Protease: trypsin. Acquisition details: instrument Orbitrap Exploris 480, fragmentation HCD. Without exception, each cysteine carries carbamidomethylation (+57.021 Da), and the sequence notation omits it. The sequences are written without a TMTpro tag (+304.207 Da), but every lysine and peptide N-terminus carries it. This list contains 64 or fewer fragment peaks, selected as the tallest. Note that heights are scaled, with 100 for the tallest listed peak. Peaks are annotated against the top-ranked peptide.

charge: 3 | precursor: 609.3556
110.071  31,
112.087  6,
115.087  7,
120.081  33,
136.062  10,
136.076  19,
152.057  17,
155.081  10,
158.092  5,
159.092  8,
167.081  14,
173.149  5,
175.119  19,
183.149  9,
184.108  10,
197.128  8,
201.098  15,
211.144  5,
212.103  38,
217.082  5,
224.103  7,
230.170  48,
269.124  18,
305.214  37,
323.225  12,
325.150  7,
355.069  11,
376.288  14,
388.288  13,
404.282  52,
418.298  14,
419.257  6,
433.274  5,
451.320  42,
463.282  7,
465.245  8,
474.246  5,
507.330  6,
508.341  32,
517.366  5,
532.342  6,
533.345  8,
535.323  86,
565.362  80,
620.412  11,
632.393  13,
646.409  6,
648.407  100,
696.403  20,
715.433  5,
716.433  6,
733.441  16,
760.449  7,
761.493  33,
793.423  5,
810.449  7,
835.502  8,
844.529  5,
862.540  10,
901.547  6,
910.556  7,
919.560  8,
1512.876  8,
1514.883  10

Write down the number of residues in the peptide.
The peptide is 12 residues long.

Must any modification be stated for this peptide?
No, there is none to report.

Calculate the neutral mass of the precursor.
1825.045 Da, obtained as 3 × (m/z − 1.00728).

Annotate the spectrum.
* 155.081 = internal GP
* 184.108 = internal PN-CO
* 212.103 = internal PN
* 269.124 = internal GPN
* 305.214 = whole tag
* 376.288 = a1
* 404.282 = b1
* 451.320 = y1
* 474.246 = y7-NH3++
* 507.330 = a2
* 508.341 = y2
* 535.323 = b2
* 565.362 = y3
* 620.412 = a3
* 648.407 = b3
* 696.403 = y4
* 761.493 = b4
* 793.423 = y5-NH3
* 810.449 = y5
* 844.529 = b5-H2O
* 862.540 = b5
* 901.547 = b6-H2O
* 919.560 = b6

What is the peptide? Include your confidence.
VMIITGPNMGGK
Match confidence: 0.99
Runners-up: nothing close

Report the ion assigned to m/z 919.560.
Peak m/z 919.560 -> b6: the first 6 residues (VMIITG), charge 1+.